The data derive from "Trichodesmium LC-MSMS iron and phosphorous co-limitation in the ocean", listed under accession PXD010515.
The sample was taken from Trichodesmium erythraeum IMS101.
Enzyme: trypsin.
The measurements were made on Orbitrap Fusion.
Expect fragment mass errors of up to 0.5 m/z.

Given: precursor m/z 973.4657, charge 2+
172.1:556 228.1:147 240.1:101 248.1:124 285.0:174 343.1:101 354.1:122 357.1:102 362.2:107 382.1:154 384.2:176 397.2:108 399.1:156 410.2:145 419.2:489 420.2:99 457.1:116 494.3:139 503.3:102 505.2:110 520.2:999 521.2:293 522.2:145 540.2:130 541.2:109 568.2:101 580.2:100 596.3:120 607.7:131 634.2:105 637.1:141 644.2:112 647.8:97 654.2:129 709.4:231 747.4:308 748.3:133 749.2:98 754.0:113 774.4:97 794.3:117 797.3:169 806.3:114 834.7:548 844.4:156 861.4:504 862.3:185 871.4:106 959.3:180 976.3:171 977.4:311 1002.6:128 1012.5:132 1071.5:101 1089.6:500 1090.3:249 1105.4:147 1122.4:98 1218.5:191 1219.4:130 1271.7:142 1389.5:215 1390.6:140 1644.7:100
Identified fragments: y(2) = 248.1, y(3) = 362.2, y(4) = 419.2, y(5) = 520.2, y(7) = 747.4, y(8) = 861.4, y(9) = 976.3, y(10) = 1089.6, y(11) = 1218.5, y(13) = 1389.5, y(15)++ = 774.4, b(2) = 172.1, b(3) = 285.0, b(4) = 399.1, y(5)-NH3 = 503.3, y(8)-NH3 = 844.4, y(16)-NH3 = 1644.7, b(4)-NH3 = 382.1, b(6)-NH3 = 540.2, b(7)-H2O = 596.3, y(4) 13C = 420.2, y(5) 13C = 521.2, y(7) 13C = 748.3, y(8) 13C = 862.3, y(11) 13C = 1219.4, y(13) 13C = 1390.6
Candidate sequences: {"GNINGTGNELDNNITGNTK": "confident"}
Modified residues: none; Calculated mass: 1944.9137 Da; Explained intensity: 53%; Backbone bonds with an ion: 13 of 18; Organism: Trichodesmium erythraeum; Observed mass: 1944.917 Da